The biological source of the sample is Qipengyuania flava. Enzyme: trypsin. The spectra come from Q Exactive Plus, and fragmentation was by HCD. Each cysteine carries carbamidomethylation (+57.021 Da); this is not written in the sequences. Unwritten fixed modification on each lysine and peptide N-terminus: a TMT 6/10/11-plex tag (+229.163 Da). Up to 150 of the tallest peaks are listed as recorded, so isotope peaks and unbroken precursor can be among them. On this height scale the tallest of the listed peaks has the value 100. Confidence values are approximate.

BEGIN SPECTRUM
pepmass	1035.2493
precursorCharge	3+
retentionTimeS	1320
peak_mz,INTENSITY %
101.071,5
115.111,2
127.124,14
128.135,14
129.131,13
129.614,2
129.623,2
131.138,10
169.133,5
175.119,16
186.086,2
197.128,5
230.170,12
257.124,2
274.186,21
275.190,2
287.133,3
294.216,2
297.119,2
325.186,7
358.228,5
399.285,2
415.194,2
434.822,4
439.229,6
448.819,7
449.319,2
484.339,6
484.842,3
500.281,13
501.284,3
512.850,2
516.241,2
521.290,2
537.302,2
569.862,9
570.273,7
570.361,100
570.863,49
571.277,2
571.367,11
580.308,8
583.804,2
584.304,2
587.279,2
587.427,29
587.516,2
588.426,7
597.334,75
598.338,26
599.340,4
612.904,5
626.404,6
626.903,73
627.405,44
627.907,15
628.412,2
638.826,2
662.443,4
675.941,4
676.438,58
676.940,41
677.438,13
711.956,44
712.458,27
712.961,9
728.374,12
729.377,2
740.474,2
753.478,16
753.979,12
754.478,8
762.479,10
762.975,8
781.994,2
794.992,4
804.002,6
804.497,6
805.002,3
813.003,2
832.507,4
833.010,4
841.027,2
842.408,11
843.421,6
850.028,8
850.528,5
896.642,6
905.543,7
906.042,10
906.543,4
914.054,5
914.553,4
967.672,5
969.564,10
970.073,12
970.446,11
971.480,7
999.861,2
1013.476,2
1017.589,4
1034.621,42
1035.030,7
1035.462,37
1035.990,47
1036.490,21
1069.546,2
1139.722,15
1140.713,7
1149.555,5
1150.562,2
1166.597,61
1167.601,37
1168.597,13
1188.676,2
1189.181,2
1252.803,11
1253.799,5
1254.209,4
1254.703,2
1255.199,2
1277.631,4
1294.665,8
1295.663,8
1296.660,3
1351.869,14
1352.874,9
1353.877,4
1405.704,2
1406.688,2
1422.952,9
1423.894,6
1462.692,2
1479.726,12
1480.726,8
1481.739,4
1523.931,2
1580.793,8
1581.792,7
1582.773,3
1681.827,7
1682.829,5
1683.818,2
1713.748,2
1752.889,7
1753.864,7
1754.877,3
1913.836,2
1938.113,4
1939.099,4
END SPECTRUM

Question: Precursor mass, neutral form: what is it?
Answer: With 1.00728 as the proton mass, (m/z − 1.00728) × 3 = 3102.726 Da.

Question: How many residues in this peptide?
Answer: It contains 25 residues.

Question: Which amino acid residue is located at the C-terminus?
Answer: R, arginine.

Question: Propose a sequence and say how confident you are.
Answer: KPLVAGDLVATTGQQPVQNMPPEVR (99%)

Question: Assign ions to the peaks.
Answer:
101.071 → imm(Q)
127.124 → tag reporter
128.135 → tag reporter
129.131 → tag reporter
131.138 → tag reporter
169.133 → int. PV-CO
175.119 → y1
186.086 → int. GQ
197.128 → int. PV
230.170 → whole tag
257.124 → int. QQ
274.186 → y2
275.190 → y2 iso1
287.133 → int. TGQ
294.216 → b1^2
325.186 → int. QPV
399.285 → b3^2
415.194 → int. TGQQ
439.229 → int. PVQN
448.819 → b4^2
449.319 → b4^2 iso1
484.339 → b5^2
484.842 → b5^2 iso1
500.281 → y4
501.284 → y4 iso1
512.850 → b6^2
570.273 → int. PVQNM
570.361 → b7^2
570.863 → b7^2 iso1
571.277 → int. PVQNM iso1
571.367 → b7^2 iso2
580.308 → y5-NH3
583.804 → y10^2
584.304 → y10^2 iso1
587.427 → b1
588.426 → b1 iso1
597.334 → y5
598.338 → y5 iso1
599.340 → y5 iso2
626.903 → b8^2
627.405 → b8^2 iso1
627.907 → b8^2 iso2
628.412 → b8^2 iso3
638.826 → y11-H2O^2
676.438 → b9^2
676.940 → b9^2 iso1
677.438 → b9^2 iso2
711.956 → b10^2
712.458 → b10^2 iso1
712.961 → b10^2 iso2
728.374 → y6
729.377 → y6 iso1
753.478 → b11-H2O^2
753.979 → b11-H2O^2 iso1
754.478 → b11-H2O^2 iso2
762.479 → b11^2
762.975 → b11^2 iso1
804.002 → b12-H2O^2
804.497 → b12-H2O^2 iso1
805.002 → b12-H2O^2 iso2
813.003 → b12^2
832.507 → b13-H2O^2
833.010 → b13-H2O^2 iso1
842.408 → y7
896.642 → b4
905.543 → b14^2
906.042 → b14^2 iso1
906.543 → b14^2 iso2
967.672 → b5
969.564 → b15^2
970.073 → b15^2 iso1
1069.546 → y9
1139.722 → b7
1149.555 → y10-NH3
1150.562 → y10-NH3 iso1
1166.597 → y10
1167.601 → y10 iso1
1168.597 → y10 iso2
1188.676 → b19^2
1189.181 → b19^2 iso1
1252.803 → b8
1253.799 → b8 iso1
1254.209 → b20^2
1254.703 → b20^2 iso1
1255.199 → b20^2 iso2
1277.631 → y11-NH3
1294.665 → y11
1295.663 → y11 iso1
1296.660 → y11 iso2
1351.869 → b9
1352.874 → b9 iso1
1353.877 → b9 iso2
1405.704 → y12-NH3
1462.692 → y13-NH3
1479.726 → y13
1480.726 → y13 iso1
1481.739 → y13 iso2
1523.931 → b11
1580.793 → y14
1581.792 → y14 iso1
1681.827 → y15
1682.829 → y15 iso1
1683.818 → y15 iso2
1752.889 → y16
1938.113 → b15

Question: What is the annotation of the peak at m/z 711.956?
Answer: The ion observed at m/z 711.956 is b10^2. It represents the first 10 residues (KPLVAGDLVA), charge 2+.